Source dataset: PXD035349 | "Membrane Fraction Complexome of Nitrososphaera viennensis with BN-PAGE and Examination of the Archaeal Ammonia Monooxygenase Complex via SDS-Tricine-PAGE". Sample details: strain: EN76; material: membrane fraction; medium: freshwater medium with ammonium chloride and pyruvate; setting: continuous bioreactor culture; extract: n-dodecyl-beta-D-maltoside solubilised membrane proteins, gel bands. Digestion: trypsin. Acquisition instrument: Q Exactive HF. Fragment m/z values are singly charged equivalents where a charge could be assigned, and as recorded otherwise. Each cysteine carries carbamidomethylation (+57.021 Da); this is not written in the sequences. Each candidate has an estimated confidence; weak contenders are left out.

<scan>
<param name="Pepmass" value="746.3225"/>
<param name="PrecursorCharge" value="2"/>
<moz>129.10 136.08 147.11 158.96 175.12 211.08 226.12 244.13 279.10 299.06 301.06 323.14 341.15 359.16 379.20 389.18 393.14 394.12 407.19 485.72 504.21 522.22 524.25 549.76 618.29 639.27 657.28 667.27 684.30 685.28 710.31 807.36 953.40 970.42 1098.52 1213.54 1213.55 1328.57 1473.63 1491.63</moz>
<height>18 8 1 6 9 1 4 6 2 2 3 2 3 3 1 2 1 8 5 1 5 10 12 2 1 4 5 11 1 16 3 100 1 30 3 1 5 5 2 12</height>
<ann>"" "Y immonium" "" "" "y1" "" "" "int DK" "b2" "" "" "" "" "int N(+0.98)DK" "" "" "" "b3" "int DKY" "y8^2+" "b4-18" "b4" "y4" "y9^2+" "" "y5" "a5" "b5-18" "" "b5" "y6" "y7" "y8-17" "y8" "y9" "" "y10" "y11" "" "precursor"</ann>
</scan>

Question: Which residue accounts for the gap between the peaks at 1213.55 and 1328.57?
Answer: The two peaks differ by 115.02; this matches asparagine (N) with deamidation, residue mass 115.03.

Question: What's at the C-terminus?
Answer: R, that is, arginine.

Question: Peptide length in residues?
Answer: The peptide has 12 residues.

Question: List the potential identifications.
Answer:
1) YN(+0.98)DKYPADYADR | high

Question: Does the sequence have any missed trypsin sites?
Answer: missed=1; after K4.

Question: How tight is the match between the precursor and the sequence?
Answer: Theoretical m/z 746.3230; mass error -0.6 ppm.